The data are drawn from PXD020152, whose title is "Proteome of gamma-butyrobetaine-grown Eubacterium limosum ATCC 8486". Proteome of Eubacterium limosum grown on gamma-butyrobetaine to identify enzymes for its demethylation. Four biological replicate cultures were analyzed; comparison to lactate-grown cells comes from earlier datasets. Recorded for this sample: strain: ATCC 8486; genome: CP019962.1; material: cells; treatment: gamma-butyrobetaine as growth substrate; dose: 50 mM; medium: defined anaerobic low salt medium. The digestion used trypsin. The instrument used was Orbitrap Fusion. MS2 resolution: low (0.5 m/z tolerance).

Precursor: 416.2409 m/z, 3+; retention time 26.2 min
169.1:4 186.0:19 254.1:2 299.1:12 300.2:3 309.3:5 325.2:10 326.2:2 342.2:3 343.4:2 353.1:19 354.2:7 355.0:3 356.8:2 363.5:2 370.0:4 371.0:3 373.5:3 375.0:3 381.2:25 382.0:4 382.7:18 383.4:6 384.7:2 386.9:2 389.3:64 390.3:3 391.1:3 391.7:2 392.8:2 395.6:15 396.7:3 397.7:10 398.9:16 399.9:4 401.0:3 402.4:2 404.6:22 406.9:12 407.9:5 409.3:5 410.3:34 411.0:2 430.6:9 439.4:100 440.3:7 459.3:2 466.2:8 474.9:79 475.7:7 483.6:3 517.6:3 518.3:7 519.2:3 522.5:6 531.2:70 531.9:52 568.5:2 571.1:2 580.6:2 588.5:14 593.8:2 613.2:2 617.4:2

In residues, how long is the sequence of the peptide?
Length: 11 residues.

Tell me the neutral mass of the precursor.
1245.701 Da, calculated as (m/z − 1.00728) × 3.

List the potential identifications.
ANLALFVPHHK
P(correct): 0.98
Other candidates: -

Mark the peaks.
186.0	b2
299.1	b3
353.1	b4-NH3
354.2	b4-NH3+i
382.7	y6^2
404.6	b8-H2O^2
410.3	prec-H2O^3
439.4	y7^2
474.9	y8^2
518.3	y4
519.2	y4+i
531.2	y9^2
588.5	y10^2
617.4	y5

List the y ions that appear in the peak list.
y4, y5, y6, y7, y8, y9 and y10.

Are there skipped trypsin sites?
It has none.

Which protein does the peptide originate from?
Selenate reductase subunit YgfK (B2M23_18870, A0AAC9QXC5), residues 894 to 904; number of other genes with the same peptide: 2.